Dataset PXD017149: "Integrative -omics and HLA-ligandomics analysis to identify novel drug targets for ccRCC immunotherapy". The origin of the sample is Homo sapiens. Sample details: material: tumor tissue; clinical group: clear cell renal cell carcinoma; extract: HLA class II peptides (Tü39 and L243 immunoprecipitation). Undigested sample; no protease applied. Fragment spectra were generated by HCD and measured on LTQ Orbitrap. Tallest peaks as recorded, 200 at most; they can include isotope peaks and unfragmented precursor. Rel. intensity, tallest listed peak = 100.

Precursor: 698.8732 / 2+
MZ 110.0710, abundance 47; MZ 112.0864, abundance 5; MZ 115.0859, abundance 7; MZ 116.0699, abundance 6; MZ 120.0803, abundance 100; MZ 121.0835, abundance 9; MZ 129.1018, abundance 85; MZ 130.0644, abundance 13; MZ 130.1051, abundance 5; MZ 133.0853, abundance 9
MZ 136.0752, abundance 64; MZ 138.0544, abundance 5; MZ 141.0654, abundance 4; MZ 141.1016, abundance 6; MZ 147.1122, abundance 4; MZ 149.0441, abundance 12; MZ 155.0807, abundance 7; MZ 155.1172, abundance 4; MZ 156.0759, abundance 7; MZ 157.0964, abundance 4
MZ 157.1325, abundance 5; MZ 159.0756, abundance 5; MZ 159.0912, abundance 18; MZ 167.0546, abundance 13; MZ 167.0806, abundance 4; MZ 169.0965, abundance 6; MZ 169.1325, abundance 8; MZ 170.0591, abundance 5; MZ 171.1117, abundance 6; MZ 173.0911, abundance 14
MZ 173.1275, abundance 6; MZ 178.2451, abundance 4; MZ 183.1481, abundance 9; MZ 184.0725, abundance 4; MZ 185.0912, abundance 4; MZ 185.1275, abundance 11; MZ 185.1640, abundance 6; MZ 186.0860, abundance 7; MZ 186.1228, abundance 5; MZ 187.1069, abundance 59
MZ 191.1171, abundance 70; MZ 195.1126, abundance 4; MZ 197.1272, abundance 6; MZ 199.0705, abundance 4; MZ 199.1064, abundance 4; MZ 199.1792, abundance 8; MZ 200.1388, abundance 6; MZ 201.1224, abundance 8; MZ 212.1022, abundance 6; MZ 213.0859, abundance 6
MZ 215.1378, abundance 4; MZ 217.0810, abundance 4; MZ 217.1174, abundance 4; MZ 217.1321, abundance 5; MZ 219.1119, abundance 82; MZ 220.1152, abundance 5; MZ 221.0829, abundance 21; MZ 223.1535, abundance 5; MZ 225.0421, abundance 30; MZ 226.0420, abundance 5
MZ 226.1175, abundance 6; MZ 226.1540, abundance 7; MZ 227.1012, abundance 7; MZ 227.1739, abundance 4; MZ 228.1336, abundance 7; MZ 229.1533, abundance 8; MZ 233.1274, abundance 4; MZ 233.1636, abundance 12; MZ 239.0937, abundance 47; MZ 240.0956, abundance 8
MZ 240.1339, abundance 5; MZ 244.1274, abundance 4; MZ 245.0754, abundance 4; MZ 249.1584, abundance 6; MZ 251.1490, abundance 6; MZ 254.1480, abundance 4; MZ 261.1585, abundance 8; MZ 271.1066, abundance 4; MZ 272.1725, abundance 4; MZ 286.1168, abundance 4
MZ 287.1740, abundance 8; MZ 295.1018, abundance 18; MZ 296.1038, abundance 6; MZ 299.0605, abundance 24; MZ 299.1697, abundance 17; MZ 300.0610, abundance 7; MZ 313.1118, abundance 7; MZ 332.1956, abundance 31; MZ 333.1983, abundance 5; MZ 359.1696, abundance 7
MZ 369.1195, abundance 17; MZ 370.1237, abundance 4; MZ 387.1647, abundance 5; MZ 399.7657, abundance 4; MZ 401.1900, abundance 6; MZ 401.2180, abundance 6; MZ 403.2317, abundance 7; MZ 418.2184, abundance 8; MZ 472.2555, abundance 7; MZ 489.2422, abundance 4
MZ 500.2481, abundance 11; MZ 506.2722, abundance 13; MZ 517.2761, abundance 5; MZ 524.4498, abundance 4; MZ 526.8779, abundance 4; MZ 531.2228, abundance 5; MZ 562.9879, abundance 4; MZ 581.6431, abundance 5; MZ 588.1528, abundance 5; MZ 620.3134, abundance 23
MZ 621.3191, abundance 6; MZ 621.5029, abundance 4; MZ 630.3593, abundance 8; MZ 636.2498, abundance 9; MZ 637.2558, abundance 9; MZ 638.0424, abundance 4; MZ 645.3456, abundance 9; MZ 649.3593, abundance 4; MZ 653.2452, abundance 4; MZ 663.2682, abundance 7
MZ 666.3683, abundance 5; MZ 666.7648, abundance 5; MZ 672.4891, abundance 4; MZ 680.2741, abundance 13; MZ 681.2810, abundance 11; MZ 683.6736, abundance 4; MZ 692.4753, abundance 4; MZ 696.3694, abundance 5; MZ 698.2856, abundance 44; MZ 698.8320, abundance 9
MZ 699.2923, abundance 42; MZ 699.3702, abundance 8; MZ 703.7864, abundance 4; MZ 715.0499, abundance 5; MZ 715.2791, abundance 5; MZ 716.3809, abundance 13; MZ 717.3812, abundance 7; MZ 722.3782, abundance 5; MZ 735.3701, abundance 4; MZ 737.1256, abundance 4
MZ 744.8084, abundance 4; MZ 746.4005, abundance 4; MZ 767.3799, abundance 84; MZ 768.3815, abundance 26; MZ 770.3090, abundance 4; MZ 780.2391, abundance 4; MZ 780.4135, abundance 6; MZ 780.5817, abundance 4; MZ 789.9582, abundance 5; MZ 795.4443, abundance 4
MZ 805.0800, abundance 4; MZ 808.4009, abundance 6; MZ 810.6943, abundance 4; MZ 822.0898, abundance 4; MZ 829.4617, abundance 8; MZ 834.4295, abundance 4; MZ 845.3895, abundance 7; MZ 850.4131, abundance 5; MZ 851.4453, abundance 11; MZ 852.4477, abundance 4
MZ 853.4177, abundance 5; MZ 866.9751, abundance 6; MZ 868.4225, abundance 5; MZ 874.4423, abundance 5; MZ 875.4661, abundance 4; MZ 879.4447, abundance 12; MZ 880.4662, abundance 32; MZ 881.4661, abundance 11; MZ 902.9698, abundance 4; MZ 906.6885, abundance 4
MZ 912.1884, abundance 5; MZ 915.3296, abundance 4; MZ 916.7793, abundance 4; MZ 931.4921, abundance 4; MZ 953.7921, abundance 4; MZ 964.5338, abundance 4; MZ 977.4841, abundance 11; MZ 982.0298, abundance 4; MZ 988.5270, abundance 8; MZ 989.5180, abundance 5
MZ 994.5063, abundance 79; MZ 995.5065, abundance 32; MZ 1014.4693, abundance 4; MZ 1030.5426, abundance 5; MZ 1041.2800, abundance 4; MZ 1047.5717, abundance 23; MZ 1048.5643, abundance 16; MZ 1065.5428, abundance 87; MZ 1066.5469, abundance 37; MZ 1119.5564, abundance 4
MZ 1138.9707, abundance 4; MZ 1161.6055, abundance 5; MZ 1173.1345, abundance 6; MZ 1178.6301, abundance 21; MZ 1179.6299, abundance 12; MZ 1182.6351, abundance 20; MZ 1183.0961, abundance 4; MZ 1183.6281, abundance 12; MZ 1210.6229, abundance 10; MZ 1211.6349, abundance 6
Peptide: AFIANLFNRYPA
P(correct): 99%
Molecular formula: C67H97N17O16 | Theoretical neutral mass: 1395.7299 Da | Mass error: +1.4 ppm | Share of listed intensity explained: 48% | Backbone bonds with an ion: 9 of 11 | Protein: Plastin-2 (LCP1, P13796) | Species: Homo sapiens | Measured neutral mass: 1395.732 Da | Residues the ladder does not order: A1-F2, P11-A12
Fragment matches: 187.1069 [y(2)] | 506.2722 [y(4)] | 620.3134 [y(5)] | 767.3799 [y(6)] | 880.4662 [y(7)] | 994.5063 [y(8)] | 1065.5428 [y(9)] | 1178.6301 [y(10)] | 219.1119 [b(2)] | 332.1956 [b(3)] | 403.2317 [b(4)] | 517.2761 [b(5)] | 630.3593 [b(6)] | 1047.5717 [b(9)] | 1210.6229 [b(10)] | 169.0965 [y(2)-H2O] | 489.2422 [y(4)-NH3] | 977.4841 [y(8)-NH3] | 1161.6055 [y(10)-NH3] | 500.2481 [b(5)-NH3] | 874.4423 [b(8)-NH3] | 1030.5426 [b(9)-NH3] | 645.3456 [b(11)-H2O 2+] | 191.1171 [a(2)] | 1182.6351 [a(10)] | 157.1325 [internal-IA-CO] | 185.1275 [internal-IA] | 186.0860 [internal-AN] | 200.1388 [internal-NL-CO] | 228.1336 [internal-NL] | 233.1636 [internal-FI-CO] | 261.1585 [internal-FI] | 299.1697 [internal-IAN] | 418.2184 [internal-FNR] | 112.0864 [imm(R-NH3)] | 120.0803 [imm(F)] | 136.0752 [imm(Y)] | 121.0835 [imm(F) iso1] | 220.1152 [b(2) iso1] | 333.1983 [b(3) iso1] | 621.3191 [y(5) iso1] | 768.3815 [y(6) iso1] | 881.4661 [y(7) iso1] | 995.5065 [y(8) iso1] | 1066.5469 [y(9) iso1] | 1179.6299 [y(10) iso1] | 1183.6281 [a(10) iso1] | 1211.6349 [b(10) iso1]